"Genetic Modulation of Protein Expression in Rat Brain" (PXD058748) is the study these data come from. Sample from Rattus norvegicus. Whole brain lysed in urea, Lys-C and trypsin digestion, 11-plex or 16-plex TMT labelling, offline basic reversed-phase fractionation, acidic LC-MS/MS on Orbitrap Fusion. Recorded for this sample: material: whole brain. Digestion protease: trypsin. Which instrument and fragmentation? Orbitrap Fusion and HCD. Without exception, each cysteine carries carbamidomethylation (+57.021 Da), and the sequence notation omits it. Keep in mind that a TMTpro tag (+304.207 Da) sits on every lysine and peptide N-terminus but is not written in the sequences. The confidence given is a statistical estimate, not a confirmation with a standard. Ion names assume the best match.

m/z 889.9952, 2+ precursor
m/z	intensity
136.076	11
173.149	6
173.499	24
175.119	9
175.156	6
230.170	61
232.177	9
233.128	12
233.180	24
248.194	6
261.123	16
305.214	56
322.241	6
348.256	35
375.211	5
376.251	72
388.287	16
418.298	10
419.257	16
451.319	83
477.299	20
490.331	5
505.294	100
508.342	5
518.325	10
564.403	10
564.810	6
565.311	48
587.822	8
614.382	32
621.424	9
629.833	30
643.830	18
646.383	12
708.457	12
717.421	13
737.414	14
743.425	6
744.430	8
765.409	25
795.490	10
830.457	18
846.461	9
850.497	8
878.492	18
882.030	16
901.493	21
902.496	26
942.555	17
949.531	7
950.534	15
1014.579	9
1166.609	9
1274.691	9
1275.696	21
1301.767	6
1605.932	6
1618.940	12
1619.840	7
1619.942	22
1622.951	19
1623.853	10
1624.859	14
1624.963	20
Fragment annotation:
451.319	y1 +K
614.382	y2 +Y
743.425	y3 +E
830.457	y4 +S
901.493	y5 +A
1014.579	y6 +I
1274.691	y8 +PY
376.251	b1 +A
505.294	b2 +E
765.409	b4 +PY
878.492	b5 +I
949.531	b6 +A
348.256	a1
477.299	a2
737.414	a4
850.497	a5
136.076	immonium Y
305.214	intact tag
Putative IDs:
1. AEPYIASEYK - firm, 99%
PTMs: only the fixed ones
Molecular formula: C70[13C]14H129N13[15N]4O24
Calculated mass: 1777.9747 Da
Intensity explained: 45%
Cleavages seen: 8 of 9
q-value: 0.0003
From protein: Dedicator of cytokinesis 9 (Dock9, F1LSM8)
Protein's organism: Rattus norvegicus
Observed mass: 1777.976 Da